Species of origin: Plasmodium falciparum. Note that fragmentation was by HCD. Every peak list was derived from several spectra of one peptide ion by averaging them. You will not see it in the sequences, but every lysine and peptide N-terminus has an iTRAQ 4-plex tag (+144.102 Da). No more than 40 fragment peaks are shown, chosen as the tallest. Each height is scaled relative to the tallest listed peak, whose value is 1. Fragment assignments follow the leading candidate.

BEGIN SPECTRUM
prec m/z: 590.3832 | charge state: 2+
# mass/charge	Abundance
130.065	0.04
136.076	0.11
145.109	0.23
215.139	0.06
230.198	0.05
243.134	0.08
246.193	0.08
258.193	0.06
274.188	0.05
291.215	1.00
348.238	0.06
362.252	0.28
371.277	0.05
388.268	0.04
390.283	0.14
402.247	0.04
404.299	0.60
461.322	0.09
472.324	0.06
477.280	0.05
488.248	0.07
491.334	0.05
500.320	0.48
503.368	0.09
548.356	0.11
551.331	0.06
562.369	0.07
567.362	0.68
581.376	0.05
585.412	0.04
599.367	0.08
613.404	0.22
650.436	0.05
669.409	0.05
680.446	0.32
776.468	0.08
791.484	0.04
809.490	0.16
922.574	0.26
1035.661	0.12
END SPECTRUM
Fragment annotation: 291.22: y1 +K, 404.30: y2 +I, 567.36: y3 +Y, 680.45: y4 +I, 809.49: y5 +E, 922.57: y6 +L, 258.19: b1 +I, 371.28: b2 +L, 500.32: b3 +E, 613.40: b4 +I, 776.47: b5 +Y, 274.19: y1-NH3, 791.48: y5-H2O, 230.20: a1, 472.32: a3, 585.41: a4, 581.38: p-H2O(2+), 215.14: LE-CO internal, 243.13: LE internal, 136.08: immonium Y, 145.11: cleaved tag
Best candidate: ILEIYIK
Posterior probability: 99%
Formula: C52[13C]6H98N10[15N]2O13; Monoisotopic mass: 1178.7518 Da; Explained intensity: 75%; Residues whose order the peaks leave open: none